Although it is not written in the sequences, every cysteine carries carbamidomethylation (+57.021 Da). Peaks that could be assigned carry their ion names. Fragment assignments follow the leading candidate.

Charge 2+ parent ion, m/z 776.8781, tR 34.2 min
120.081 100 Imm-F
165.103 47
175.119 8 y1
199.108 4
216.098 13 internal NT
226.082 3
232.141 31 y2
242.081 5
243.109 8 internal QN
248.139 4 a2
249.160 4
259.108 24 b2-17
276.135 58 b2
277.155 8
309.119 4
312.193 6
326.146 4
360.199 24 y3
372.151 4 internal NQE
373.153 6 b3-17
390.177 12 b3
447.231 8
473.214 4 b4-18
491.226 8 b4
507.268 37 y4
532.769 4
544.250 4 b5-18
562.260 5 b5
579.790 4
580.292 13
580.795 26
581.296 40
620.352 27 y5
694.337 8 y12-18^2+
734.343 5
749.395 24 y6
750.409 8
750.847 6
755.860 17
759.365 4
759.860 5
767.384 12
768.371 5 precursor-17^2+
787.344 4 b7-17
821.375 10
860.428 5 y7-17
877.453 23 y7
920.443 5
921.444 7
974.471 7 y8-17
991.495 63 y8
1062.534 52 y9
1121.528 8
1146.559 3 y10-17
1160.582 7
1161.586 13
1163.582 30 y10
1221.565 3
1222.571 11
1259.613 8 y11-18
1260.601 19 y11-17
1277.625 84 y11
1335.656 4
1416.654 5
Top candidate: FQNTANQELFQGR [confident, 99%]
PTMs: none; Molecular formula: C67H101N21O22; Monoisotopic mass: 1551.7430 Da; Precursor error: -0.9 ppm; Backbone bonds with an ion: 11 of 12; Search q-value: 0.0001; Organism: Synechocystis sp.; Order not shown by the fragments: F1-Q2

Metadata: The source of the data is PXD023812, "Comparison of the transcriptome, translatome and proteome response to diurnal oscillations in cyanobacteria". Sampled organism(s): Synechocystis sp. PCC 6803 substr. GT-I. The sample: strain: PCC 6803 substrain GT-I; material: cells; medium: BG-11; setting: turbidostat photobioreactor, artificial day-night light regime, 7% CO2. The digest was prepared with trypsin. These are HCD spectra acquired on Q Exactive HF.